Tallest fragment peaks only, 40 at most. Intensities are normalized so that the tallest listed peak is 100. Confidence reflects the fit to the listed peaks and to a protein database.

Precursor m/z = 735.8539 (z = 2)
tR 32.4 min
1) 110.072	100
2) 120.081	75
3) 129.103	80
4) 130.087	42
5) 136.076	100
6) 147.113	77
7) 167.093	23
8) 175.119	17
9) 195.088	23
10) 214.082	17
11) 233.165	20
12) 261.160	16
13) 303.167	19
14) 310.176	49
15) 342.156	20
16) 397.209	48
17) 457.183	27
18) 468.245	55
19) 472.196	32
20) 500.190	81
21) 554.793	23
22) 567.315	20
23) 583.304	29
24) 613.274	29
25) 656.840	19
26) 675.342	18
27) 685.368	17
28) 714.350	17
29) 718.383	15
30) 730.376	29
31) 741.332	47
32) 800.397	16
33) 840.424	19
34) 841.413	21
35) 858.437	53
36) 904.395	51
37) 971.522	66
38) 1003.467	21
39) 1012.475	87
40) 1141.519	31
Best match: [+43.0058]-DFGHIQYVASYK
Certainty: 0.85
Alternative assignments: nothing close
Calculated mass: 1469.6939 Da
Explained intensity: 80%
Backbone bonds with an ion: 11 of 11
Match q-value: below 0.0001
Species: Mus musculus
Order not fixed by the main ion series: none
Ions assigned:
147.113 → y1
310.176 → y2
397.209 → y3
468.245 → y4
567.315 → y5
730.376 → y6
858.437 → y7
971.522 → y8
554.793 → y9^2+
583.304 → y10^2+
656.840 → y11^2+
500.190 → b4
613.274 → b5
741.332 → b6
904.395 → b7
1003.467 → b8
129.103 → y1-18
130.087 → y1-17
840.424 → y7-18
841.413 → y7-17
472.196 → a4
167.093 → internal GH-28
195.088 → internal GH
342.156 → internal FGH
110.072 → imm(H)
120.081 → imm(F)
136.076 → imm(Y)

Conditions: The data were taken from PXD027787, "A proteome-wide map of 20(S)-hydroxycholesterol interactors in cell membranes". Sample: Mus musculus. The sample: strain: NIH3T3; material: cell lysate; extract: biotinylated 20(S)-hydroxycholesterol probe pulldown. Proteolysis was carried out with trypsin. The experiment used HCD for fragmentation.